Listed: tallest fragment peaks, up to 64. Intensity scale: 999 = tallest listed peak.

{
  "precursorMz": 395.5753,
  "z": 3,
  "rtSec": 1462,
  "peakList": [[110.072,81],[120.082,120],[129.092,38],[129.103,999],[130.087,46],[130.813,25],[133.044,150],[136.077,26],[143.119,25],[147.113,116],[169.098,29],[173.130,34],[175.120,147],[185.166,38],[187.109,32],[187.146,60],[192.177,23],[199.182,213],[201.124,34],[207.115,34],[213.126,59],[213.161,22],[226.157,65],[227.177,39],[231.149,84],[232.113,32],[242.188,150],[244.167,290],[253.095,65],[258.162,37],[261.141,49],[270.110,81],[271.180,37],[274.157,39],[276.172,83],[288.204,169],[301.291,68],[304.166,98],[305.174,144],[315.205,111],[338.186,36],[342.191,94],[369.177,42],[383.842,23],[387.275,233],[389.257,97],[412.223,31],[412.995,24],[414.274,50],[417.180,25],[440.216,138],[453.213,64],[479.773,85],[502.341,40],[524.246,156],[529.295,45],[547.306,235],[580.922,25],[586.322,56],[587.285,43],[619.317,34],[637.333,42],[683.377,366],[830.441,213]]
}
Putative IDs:
#1 IIKFPGDVAPK, 0.99
Molecular formula: C57H93N13O14
Precursor mass error: +6.4 ppm
Protein: 72 kDa type IV collagenase (MMP2, P08253)
Location: 34-44
Species: Homo sapiens
Observed mass: 1183.704 Da
Order taken from the database: none
Peak identities: 129.103: y1-H2O, 683.377: y7, 244.167: y2, 830.441: y8, 199.182: a2, 440.216: internal-PGDVA, 120.082: immonium F, 147.113: y1, 315.205: y3, 389.257: internal-IKF, 342.191: y7++, 479.773: y9++, 270.110: internal-PGD, 226.157: y2-H2O, 586.322: y6, 414.274: y4, 130.087: y1-NH3, 529.295: y5, 369.177: internal-PGDV, 502.341: b4, 227.177: b2, 417.180: internal-FPGD

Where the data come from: The sample was obtained from Homo sapiens. Recorded for this sample: material: explant culture medium; clinical group: normal (Collins grade 0-1); treatment: mechanical injury + TNF-alpha/IL-6/sIL-6R; dose: 60% strain impact; 25 ng/mL TNF-alpha + 50 ng/mL IL-6 + 250 ng/mL sIL-6R; time: pooled medium days 3-21; medium: low-glucose phenol red-free DMEM. Proteins were cut into peptides with trypsin. Which instrument and fragmentation? Q Exactive HF-X and HCD.